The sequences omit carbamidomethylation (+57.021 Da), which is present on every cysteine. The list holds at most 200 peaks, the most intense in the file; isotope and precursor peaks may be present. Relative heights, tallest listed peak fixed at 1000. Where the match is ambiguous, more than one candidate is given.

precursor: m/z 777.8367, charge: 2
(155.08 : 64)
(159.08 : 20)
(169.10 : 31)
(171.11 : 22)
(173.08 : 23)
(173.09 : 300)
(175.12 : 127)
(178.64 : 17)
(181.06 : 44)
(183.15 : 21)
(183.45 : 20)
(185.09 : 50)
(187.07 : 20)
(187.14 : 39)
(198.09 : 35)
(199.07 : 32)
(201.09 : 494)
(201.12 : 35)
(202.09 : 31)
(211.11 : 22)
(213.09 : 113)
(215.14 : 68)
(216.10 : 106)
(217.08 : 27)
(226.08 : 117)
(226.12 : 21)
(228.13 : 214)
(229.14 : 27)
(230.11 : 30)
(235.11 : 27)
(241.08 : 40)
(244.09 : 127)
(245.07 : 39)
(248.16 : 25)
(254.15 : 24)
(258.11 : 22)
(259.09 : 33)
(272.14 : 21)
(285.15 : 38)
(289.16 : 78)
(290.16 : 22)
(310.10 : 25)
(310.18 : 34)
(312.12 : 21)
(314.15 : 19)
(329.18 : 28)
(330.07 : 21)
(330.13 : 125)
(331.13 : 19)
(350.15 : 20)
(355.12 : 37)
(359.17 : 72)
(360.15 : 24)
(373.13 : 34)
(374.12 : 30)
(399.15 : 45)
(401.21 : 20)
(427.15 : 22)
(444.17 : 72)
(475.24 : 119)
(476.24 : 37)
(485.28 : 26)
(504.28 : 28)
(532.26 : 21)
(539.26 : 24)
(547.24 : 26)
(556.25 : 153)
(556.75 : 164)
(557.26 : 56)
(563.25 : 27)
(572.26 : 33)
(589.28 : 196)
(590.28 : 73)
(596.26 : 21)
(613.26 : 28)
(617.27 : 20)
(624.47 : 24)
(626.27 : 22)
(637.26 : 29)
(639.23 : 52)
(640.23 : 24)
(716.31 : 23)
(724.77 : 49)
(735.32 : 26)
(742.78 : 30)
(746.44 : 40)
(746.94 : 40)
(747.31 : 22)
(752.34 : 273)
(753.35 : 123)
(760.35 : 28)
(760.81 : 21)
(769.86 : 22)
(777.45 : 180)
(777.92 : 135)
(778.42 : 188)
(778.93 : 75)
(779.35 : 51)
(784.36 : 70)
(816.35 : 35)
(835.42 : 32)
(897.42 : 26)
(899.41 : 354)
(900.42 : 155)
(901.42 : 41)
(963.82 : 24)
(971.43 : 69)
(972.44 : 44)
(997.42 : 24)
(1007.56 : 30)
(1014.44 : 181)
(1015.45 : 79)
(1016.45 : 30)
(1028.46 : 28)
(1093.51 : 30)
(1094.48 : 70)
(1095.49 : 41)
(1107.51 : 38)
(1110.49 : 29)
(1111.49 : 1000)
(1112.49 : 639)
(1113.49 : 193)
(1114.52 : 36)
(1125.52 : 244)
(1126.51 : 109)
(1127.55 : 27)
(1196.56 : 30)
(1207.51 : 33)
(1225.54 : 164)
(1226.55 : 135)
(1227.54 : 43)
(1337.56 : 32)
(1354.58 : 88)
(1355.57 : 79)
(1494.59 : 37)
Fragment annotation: 173.09: a(2)+ | 175.12: y(1)+ | 185.09: int PD-CO | 201.09: b(2)+ | 202.09: b(2)+ isotope | 213.09: int PD | 216.10: int EN-CO | 226.08: int EN-H2O | 241.08: int EE-H2O | 244.09: int EN | 259.09: int EE | 272.14: y(2)-NH3+ | 289.16: y(2)+ | 290.16: y(2)+ isotope | 312.12: b(3)-H2O+ | 330.13: b(3)+ | 331.13: b(3)+ isotope | 355.12: int EEN-H2O | 360.15: int PDF | 373.13: int EEN | 427.15: b(4)-NH3+ | 444.17: b(4)+ | 475.24: y(3)+ | 476.24: y(3)+ isotope | 547.24: y(8)-H2O++ | 556.25: y(8)++ | 556.75: y(8)++ isotope | 572.26: y(4)-NH3+ | 589.28: y(4)+ | 590.28: y(4)+ isotope | 735.32: y(5)-NH3+ | 752.34: y(5)+ | 753.35: y(5)+ isotope | 899.41: y(6)+ | 900.42: y(6)+ isotope | 901.42: y(6)+ 2nd isotope | 1014.44: y(7)+ | 1111.49: y(8)+ | 1112.49: y(8)+ isotope | 1113.49: y(8)+ 2nd isotope | 1207.51: y(9)-H2O+ | 1225.54: y(9)+ | 1226.55: y(9)+ isotope | 1337.56: y(10)-NH3+ | 1354.58: y(10)+
Best candidate: AEENPDFYNWNR
Reliability: 0.99
Competing matches: none close
Monoisotopic mass: 1553.6535 Da
Error: +3.4 ppm
Bonds covered: 10 of 11
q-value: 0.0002
Measured neutral mass: 1553.659 Da
Residues the ladder does not order: A1-E2

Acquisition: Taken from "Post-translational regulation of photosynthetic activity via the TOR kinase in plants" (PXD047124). The specimen is from Nicotiana benthamiana. The study asks how TOR kinase regulates the chloroplast ppGpp synthase RSH3. Proteomic runs in Nicotiana benthamiana leaves test proximity labelling of proteins by TurboID-LST8 against a TurboID-YFP control (with or without co-expressed RSH3-GFP, 30 min or 2 h biotin). They also map phosphosites on immunoprecipitated RSH3 N-terminal region-GFP after TOR inhibition with AZD-8055 or a mock control. The proteins had been digested by trypsin. Fragmentation: HCD; instrument: Q Exactive.